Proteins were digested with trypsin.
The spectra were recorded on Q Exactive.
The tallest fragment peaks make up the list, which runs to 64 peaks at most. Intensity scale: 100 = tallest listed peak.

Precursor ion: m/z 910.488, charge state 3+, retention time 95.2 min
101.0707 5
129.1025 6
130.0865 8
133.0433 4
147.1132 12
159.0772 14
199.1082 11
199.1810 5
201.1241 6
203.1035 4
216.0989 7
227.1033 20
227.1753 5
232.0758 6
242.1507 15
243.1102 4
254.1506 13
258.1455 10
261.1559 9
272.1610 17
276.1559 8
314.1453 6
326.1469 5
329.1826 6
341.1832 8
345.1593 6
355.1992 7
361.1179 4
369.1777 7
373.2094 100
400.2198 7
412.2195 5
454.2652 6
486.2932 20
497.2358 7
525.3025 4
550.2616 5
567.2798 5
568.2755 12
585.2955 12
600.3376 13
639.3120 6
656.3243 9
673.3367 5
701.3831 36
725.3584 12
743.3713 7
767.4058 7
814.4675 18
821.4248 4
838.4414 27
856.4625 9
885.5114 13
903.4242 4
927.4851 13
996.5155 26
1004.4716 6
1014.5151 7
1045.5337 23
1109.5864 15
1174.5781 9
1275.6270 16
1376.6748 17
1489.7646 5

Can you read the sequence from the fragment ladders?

Charge 3+ and m/z 910.488 put the neutral mass of the precursor at 2728.442 Da.

y-ion ladder, read starting at the C-terminus, from H2O plus a proton (19.018):
y1 147.1132: +128.0954 = K
y2 276.1559: +129.0427 = E
y3 373.2094: +97.0535 = P
y4 486.2932: +113.0838 = L/I
y5 600.3376: +114.0444 = N
y6 701.3831: +101.0455 = T
y7 814.4675: +113.0844 = L/I
y8 885.5114: +71.0439 = A
y9 1045.5337: +160.0223 = C(+57.02)
y10 1174.5781: +129.0444 = E
y11 1275.6270: +101.0489 = T
y12 1376.6748: +101.0478 = T
y13 1489.7646: +113.0898 = L/I
Delta (MH+ - last y): 1239.68 = an unresolved gap

The b ions, taken from the N-terminus, build up from a proton (1.007):
b2 159.0772: +158.0699 = a gap, perhaps A + S, or G + T
b3 272.1610: +113.0838 = L/I
b4 400.2198: +128.0588 = Q
b6 585.2955: +185.0757 = a gap, perhaps A + N, or G + Q
b8 743.3713: +158.0758 = a gap, perhaps A + S, or G + T
b9 856.4625: +113.0912 = L/I
b10 927.4851: +71.0226 = A
b11 1014.5151: +87.0300 = S

Joining the ladders at b 1014.5151 and y 1489.7646: 226.18 = tentatively L/I + L/I

That gives [158.0699 Da]LQ[185.0757 Da][158.0758 Da]LAS[226.18 Da]LTTEC[+57.0215]ALTNLPEK; these steps do not settle the rest. Read L as L or I.

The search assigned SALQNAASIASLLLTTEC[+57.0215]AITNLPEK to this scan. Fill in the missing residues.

158.0699 Da is SA, whose residues add up to 158.069.
185.0757 Da is NA, whose residues add up to 185.080.
158.0758 Da is AS, whose residues add up to 158.069.
226.18 Da is LL, whose residues add up to 226.168.
Its calculated mass is 2728.432 Da, and the precursor gives 2728.442.

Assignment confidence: confident, 99%
Ion assignments:
ion	m/z
y3	373.21
y6	701.38
b9-H2O	838.44
b11-H2O	996.52
y9	1045.53
internal PE	227.10
y4	486.29
y7	814.47
y12	1376.67
b3	272.16
y11	1275.63
b12-H2O	1109.59
internal LQ	242.15
b2	159.08
b3-H2O	254.15
y8	885.51
b10	927.49
y5	600.34
y1	147.11
b6	585.30
b8-H2O	725.36
b6-NH3	568.28
internal PE-CO	199.11
y2-H2O	258.15
y10	1174.58
b9	856.46
y2	276.16
y1-NH3	130.09
b8	743.37
b11	1014.52
internal TN	216.10
b5-NH3	497.24
y3-H2O	355.20
b4	400.22
b7-NH3	639.31
internal C[+57.0215]A	232.08
internal ITN	329.18
y1-H2O	129.10
internal QNA	314.15
internal SI	201.12
internal C[+57.0215]AI	345.16
imm Q	101.07
y13	1489.76
internal LL-CO	199.18
internal LL	227.18
internal EC[+57.0215]A	361.12
internal QN	243.11
imm C(cam)	133.04
internal TT	203.10